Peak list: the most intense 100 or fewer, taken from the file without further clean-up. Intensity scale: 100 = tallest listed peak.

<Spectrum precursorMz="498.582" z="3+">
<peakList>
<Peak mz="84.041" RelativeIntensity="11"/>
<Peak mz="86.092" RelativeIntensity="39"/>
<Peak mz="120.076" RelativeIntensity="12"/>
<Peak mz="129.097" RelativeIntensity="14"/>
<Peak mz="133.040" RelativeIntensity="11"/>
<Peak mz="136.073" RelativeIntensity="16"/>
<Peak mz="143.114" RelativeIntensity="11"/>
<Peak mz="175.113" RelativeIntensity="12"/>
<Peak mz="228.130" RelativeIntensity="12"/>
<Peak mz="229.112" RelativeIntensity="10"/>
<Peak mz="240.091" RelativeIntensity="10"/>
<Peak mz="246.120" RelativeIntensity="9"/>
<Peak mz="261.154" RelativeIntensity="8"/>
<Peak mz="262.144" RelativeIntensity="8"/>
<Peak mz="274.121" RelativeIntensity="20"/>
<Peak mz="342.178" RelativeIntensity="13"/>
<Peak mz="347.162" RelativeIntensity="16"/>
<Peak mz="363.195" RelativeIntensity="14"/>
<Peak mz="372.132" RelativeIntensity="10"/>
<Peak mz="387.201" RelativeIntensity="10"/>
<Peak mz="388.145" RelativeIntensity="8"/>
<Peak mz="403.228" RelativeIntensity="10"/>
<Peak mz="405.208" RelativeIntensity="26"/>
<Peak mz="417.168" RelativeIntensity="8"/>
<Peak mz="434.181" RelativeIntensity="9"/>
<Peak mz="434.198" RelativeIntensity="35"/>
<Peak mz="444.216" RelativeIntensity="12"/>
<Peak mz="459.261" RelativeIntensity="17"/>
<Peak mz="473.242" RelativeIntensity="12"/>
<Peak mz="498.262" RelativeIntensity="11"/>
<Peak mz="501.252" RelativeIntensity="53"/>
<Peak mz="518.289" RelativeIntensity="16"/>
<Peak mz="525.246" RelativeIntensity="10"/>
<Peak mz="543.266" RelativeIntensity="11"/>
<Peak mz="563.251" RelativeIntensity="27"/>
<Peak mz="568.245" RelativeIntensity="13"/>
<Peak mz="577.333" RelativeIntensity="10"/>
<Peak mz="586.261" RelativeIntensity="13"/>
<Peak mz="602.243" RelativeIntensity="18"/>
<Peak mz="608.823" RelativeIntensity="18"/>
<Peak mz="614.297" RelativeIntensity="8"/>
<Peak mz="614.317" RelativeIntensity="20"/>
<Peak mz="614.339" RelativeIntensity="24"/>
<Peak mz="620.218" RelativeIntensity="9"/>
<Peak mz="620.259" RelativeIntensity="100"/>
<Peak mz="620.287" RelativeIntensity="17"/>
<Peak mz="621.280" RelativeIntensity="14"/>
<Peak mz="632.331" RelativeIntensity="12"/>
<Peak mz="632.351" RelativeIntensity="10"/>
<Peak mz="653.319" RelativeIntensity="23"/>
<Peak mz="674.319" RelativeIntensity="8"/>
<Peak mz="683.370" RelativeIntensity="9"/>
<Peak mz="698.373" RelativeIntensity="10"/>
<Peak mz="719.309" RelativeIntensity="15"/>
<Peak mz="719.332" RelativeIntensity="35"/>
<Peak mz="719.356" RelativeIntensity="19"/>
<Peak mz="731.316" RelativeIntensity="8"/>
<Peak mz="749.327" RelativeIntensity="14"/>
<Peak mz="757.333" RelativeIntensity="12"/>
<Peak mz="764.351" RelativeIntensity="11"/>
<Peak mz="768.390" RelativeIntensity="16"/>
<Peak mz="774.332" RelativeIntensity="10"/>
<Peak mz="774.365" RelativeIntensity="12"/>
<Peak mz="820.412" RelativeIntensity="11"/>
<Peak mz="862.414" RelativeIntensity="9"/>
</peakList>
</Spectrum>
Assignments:
y2 261.154
y4 405.208
y5 518.289
y6 632.331
b3 372.132
b5 586.261
b6 749.327
b7 862.414
y4-H2O 387.201
y6-H2O 614.317
b5-H2O 568.245
b6-H2O 731.316
a1 133.040
immonium Y 136.073
Peptide call: C[Carbamidomethyl]PNLTYLNLSGNK
Match confidence: 0.99
Mods: carbamidomethylation on C1
Molecular formula: C64H104N18O21S
Explained intensity: 18%
Cleavages seen: 7 of 12
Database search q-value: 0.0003
Protein: Acidic leucine-rich nuclear phosphoprotein 32 family member E (ANP32E, Q9BTT0)
Position in protein: 87-99
Species: Homo sapiens
Stretches of unproven order: C1-N3, L4-T5, S10-G11, N12-K13

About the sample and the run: The sample originates from Homo sapiens. Experimental condition: strain: induced pluripotent stem cell line 606A1, passage 46; material: cell lysate. Proteolysis: trypsin. The data come from TripleTOF 5600.